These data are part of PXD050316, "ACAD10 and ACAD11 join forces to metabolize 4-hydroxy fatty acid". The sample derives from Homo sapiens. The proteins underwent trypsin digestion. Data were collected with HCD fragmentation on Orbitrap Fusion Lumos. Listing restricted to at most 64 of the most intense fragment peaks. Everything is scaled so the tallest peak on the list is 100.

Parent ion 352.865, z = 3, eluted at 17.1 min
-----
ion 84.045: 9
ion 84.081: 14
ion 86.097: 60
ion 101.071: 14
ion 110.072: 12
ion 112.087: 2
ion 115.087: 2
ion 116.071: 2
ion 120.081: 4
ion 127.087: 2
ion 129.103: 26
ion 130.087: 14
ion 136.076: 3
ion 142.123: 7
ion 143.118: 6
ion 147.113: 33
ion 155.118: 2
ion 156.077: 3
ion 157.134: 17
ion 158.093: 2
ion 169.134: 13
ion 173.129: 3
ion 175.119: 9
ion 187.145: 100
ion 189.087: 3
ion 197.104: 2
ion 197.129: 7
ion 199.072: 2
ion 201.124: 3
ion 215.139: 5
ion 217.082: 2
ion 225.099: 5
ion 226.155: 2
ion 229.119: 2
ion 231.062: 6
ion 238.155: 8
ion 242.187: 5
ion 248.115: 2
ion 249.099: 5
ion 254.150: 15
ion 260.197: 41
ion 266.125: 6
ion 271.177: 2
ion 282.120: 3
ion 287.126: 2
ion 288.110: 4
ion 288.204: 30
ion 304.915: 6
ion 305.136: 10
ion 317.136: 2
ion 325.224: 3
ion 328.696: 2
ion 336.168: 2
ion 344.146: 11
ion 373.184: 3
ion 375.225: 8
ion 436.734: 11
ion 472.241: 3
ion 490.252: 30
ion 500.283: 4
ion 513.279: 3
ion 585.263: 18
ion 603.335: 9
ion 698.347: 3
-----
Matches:
* AISERPDLR	0.85
Modified residues: none
Formula: C44H77N15O15
Monoisotopic mass: 1055.5724 Da
Intensity explained: 26%
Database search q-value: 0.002
Specificity: one end was not made by the enzyme
Annotation: imm. E-H2O 84.045, imm. L/I 86.097, imm. R-NH3 112.087, a2 157.134, y1-NH3 158.093, y1 175.119, b3-H2O 254.150, y2-NH3 271.177, y2 288.204, y5++ 328.696, int(SER) 373.184, y7++ 436.734, y4 500.283